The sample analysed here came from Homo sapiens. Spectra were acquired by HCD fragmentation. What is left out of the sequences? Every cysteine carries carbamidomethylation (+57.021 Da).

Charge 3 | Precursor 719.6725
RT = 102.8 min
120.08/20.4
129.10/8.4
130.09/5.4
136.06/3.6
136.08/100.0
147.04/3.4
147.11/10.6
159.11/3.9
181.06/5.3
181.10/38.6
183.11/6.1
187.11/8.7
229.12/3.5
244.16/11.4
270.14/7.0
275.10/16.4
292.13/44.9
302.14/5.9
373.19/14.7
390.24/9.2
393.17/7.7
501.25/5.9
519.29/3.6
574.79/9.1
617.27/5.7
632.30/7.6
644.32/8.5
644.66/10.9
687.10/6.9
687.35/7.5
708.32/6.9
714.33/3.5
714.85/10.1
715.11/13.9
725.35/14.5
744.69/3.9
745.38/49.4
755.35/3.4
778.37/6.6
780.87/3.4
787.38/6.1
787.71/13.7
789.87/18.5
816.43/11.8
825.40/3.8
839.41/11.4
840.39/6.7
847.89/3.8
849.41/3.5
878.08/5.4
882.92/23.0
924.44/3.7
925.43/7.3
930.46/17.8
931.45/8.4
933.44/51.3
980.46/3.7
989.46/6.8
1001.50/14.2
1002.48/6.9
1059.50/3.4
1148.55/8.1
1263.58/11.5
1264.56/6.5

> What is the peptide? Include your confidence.
YQTSVESVDFANAPEESRK
Confidence: 99%

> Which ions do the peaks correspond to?
  120.08 F immonium
  129.10 y1-H2O
  130.09 y1-NH3
  136.08 Y immonium
  147.11 y1
  159.11 int(SV-CO)
  187.11 int(SV)
  229.12 int(VE)
  275.10 b2-NH3
  292.13 b2
  302.14 int(SVD)
  373.19 y6 2+
  390.24 y3
  393.17 b3
  501.25 y9 2+
  519.29 y4
  574.79 y10 2+
  632.30 y11 2+
  708.32 b6
  725.35 y13 2+
  745.38 y6
  780.87 y14-H2O 2+
  789.87 y14 2+
  816.43 y7
  839.41 y15 2+
  882.92 y16 2+
  924.44 y17-H2O 2+
  930.46 y8
  933.44 y17 2+
  1001.50 y9
  1148.55 y10
  1263.58 y11